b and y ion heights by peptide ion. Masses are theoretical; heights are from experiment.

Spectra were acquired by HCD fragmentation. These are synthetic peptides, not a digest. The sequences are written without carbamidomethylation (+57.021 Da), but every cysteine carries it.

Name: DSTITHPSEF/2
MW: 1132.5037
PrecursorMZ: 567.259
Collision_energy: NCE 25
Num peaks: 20
166.086 68 y1
203.066 32 b2
295.129 5 y2
304.114 15 b3
382.161 2 y3
415.706 3 y7^2
417.198 6 b4
466.230 21 y8^2
479.214 58 y4
484.720 2 b9^2
509.746 4 y9^2
518.246 6 b5
616.273 15 y5
655.305 14 b6
717.320 100 y6
752.357 1 b7
830.404 62 y7
839.389 7 b8
931.452 55 y8
968.432 36 b9

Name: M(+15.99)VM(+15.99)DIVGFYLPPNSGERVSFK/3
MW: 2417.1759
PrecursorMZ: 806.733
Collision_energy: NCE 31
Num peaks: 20
147.113 5 y1
247.111 8 b2
294.181 4 y2
394.146 7 b3
509.173 17 b4
560.791 12 y10^2
609.317 100 y11^2
622.258 12 b5
665.859 7 y12^2
721.326 3 b6
849.436 9 y15^2
898.970 18 y16^2
909.479 4 y8
925.416 8 b8
955.512 4 y17^2
1013.026 5 y18^2
1088.479 8 b9
1120.575 16 y10
1201.563 4 b10
1217.627 51 y11

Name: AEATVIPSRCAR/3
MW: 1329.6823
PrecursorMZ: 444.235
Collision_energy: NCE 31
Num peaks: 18
175.119 4 y1
201.087 25 b2
246.156 1 y2
272.124 2 b3
325.164 1 y5^2
373.172 1 b4
373.690 15 y6^2
430.232 15 y7^2
479.766 17 y8^2
530.290 34 y9^2
562.288 1 y4
565.809 100 y10^2
630.330 10 y11^2
649.320 1 y5
746.373 5 y6
859.457 1 y7
958.525 1 y8
1085.541 1 b10

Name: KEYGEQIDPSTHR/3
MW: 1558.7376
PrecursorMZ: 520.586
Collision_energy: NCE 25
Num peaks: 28
175.119 3 y1
207.116 1 y3^2
258.145 2 b2
299.159 96 y5^2
304.140 2 b5^2
312.178 3 y2
356.672 21 y6^2
368.169 16 b6^2
413.214 9 y7^2
413.226 9 y3
421.208 7 b3
424.711 5 b7^2
477.244 2 y8^2
478.230 1 b4
482.225 15 b8^2
500.258 11 y4
530.751 1 b9^2
541.765 1 y9^2
570.276 2 y10^2
597.310 100 y5
607.272 19 b5
651.807 8 y11^2
712.337 35 y6
716.329 9 y12^2
735.331 49 b6
825.421 5 y7
848.415 9 b7
963.442 25 b8

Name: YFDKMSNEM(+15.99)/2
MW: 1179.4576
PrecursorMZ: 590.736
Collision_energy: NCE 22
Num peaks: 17
166.053 44 y1
295.096 9 y2
311.139 28 b2
409.139 8 y3
426.166 8 b3
496.171 9 y4
508.213 4 b8^2
509.204 7 y8^2
554.261 5 b4
627.211 7 y5
685.301 9 b5
755.306 12 y6
772.333 9 b6
870.333 100 y7
886.376 12 b7
1015.419 35 b8
1017.402 29 y8

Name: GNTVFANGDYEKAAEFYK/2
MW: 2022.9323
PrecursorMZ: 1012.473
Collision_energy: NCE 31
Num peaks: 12
147.113 47 y1
172.072 31 b2
273.119 100 b3
310.176 57 y2
519.256 46 b5
586.287 34 y4
717.830 29 y12^2
826.883 40 y14^2
1320.611 49 y11
1434.654 61 y12
1505.691 81 y13
1652.759 65 y14

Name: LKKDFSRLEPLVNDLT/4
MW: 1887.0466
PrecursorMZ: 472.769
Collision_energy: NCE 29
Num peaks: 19
120.066 47 y1
233.150 1 y2
242.186 7 b2
370.281 1 b3
373.217 7 b9^3
405.568 22 b10^3
438.259 1 b7^2
443.263 4 b11^3
485.308 2 b4
494.801 2 b8^2
552.642 10 b14^3
559.322 31 b9^2
607.848 31 b10^2
664.390 100 b11^2
702.380 13 y12^2
713.924 49 b12^2
770.946 12 b13^2
828.459 32 b14^2
1117.636 6 b9